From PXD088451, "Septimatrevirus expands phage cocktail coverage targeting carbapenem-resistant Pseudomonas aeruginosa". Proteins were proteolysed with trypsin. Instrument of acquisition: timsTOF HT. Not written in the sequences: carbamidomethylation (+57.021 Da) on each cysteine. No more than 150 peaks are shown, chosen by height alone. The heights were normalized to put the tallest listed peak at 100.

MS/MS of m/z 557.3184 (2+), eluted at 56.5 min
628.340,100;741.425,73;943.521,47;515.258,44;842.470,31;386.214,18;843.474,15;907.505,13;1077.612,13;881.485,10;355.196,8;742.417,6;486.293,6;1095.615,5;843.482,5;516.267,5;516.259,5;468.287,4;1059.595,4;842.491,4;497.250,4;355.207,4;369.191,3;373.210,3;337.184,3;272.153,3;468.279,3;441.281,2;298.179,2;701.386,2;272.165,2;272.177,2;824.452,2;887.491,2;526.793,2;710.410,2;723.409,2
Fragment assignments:
272.18: y2
386.21: y3
515.26: y4
628.34: y5
741.43: y6
943.52: y8
272.17: b3
373.21: b4
486.29: b5
842.47: b8
369.19: y3-NH3
497.25: y4-H2O
723.41: y6-H2O
355.20: b4-H2O
468.28: b5-H2O
710.41: b7-H2O
824.45: b8-H2O
516.26: y4 isotope
843.47: b8 isotope
Interpretation: GITTLIENPR (secure)
PTMs: none
Molecular formula: C48H84N14O16
Theoretical neutral mass: 1112.6190 Da
Error: +2.9 ppm
From protein: Uncharacterized protein (A0A6M4B9T0)
Protein positions: 641-650
Termini: one end was not made by the enzyme